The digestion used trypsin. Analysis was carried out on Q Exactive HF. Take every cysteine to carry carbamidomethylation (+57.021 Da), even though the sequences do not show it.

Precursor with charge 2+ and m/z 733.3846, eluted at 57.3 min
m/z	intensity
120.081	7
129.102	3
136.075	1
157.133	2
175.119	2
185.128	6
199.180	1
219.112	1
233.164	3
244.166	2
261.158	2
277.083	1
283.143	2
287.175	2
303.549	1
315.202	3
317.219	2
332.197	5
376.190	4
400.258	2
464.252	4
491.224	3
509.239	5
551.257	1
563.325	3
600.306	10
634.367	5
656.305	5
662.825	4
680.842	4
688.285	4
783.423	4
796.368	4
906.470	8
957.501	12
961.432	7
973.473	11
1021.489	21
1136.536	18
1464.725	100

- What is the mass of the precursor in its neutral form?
  First m/z − 1.00728, then × 2: 1464.755 Da.

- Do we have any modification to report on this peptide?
  Yes. Mods: oxidation on M11.

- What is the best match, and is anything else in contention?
  IAFLDGNTAVM(ox)LGK (90%)

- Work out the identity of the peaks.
  imm(F) 120.081, y1-H2O 129.102, a2 157.133, b2 185.128, y3 317.219, b3 332.197, y4-CH4SO 400.258, y4 464.252, y5 563.325, y6 634.367, y9 906.470, y10-CH4SO 957.501, y10 1021.489

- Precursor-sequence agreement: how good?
  Compared with the calculated m/z (733.3896), the error amounts to -6.8 ppm.

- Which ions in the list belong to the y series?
  y3, y4, y5, y6, y9 and y10.